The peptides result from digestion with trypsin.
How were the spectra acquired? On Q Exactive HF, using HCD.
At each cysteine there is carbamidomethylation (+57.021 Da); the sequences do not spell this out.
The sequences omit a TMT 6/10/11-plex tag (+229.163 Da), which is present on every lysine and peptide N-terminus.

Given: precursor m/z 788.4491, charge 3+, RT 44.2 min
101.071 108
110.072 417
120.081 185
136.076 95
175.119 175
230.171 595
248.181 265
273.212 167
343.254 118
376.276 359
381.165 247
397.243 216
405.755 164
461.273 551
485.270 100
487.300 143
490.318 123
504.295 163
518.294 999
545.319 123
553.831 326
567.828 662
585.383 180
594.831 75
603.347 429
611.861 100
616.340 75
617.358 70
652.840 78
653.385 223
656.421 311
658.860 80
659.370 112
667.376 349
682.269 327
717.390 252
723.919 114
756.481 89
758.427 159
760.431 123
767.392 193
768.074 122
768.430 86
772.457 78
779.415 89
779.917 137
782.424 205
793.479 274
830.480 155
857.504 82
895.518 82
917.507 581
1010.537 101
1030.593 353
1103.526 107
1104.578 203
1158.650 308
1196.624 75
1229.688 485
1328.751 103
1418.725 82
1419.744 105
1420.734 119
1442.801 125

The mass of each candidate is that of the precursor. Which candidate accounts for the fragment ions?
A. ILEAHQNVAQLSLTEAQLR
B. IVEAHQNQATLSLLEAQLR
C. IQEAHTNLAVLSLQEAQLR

A fits best.

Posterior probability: 0.99
Fragment annotation: 101.07: immonium Q | 110.07: immonium H | 175.12: y1 | 230.17: intact tag | 343.25: b1 | 397.24: b5^2 | 461.27: b6^2 | 487.30: y4 | 518.29: b7^2 | 567.83: b8^2 | 585.38: b3 | 594.83: b9-NH3^2 | 603.35: b9^2 | 616.34: y5 | 656.42: b4 | 658.86: b10-NH3^2 | 667.38: b10^2 | 717.39: y6 | 723.92: b11^2 | 758.43: b12-H2O^2 | 793.48: b5 | 830.48: y7 | 917.51: y8 | 1030.59: y9 | 1158.65: y10 | 1229.69: y11 | 1328.75: y12 | 1442.80: y13